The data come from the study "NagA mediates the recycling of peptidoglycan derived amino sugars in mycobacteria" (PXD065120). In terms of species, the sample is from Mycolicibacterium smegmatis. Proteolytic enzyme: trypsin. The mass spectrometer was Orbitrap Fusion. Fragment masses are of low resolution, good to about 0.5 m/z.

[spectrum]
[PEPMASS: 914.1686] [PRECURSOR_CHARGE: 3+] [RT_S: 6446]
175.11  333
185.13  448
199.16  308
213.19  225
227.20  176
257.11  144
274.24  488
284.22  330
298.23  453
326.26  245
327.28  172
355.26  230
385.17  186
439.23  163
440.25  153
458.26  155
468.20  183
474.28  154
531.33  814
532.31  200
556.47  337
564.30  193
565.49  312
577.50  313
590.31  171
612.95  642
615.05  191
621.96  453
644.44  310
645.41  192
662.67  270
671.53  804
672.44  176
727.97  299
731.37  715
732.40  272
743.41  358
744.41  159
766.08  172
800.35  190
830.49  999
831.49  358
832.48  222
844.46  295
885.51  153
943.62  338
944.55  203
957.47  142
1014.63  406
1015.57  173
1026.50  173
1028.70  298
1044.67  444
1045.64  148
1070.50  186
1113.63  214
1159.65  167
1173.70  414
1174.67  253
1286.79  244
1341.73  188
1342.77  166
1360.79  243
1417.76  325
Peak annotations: 175.11 y1 | 274.24 y2 | 298.23 b6 2+ | 385.17 y3-H2O | 458.26 b5 | 474.28 y4 | 531.33 y5 | 532.31 y5 isotope | 621.96 b12 2+ | 644.44 y6 | 671.53 b13 2+ | 727.97 b14 2+ | 731.37 y7 | 732.40 y7 isotope | 830.49 y8 | 831.49 y8 isotope | 943.62 y9 | 944.55 y9 isotope | 1044.67 y10 | 1045.64 y10 isotope | 1070.50 b10 | 1173.70 y11 | 1174.67 y11 isotope | 1286.79 y12 | 1341.73 b13 | 1342.77 b13 isotope
Candidate peptides:
1. ISGSLHM[+15.9949]TVQTAVLIETLVSLGAEVR [99%]
Modified residues: oxidation on M7
Molecular formula: C119H206N32O39S
Theoretical neutral mass: 2739.4841 Da
Bonds covered: 16 of 25
Protein's organism: Mycolicibacterium smegmatis
Order not fixed by the main ion series: I1-L5, M7-Q10, T11-A12, A23-E24